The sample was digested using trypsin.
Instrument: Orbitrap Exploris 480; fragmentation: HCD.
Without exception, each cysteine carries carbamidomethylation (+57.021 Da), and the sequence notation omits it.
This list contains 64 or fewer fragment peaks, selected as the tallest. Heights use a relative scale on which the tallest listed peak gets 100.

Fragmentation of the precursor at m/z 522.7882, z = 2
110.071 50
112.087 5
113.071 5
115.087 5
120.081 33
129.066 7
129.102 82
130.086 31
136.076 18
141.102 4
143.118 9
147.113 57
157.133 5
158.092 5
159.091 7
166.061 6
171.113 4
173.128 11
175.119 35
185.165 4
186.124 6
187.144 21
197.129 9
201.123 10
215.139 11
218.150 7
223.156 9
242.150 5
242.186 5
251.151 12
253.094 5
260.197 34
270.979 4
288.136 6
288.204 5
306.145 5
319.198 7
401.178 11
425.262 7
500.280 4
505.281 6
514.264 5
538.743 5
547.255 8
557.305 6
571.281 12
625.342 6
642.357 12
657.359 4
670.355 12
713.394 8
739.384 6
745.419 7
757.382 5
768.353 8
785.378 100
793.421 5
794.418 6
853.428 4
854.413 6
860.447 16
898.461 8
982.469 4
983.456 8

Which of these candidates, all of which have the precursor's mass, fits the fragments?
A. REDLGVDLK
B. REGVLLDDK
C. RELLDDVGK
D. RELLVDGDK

Answer: A
Match counts for b and y ions: 8 for A, 2 for B, 2 for C and 2 for D.

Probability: 99%
Ions assigned:
- y1, 147.113
- y2, 260.197
- b3, 401.178
- b4, 514.264
- b5, 571.281
- b6, 670.355
- b7, 785.378
- b8, 898.461
- y1-18, 129.102
- y1-17, 130.086
- y2-18, 242.186
- b7-17, 768.353
- a6, 642.357
- a7, 757.382
- imm(R-17), 112.087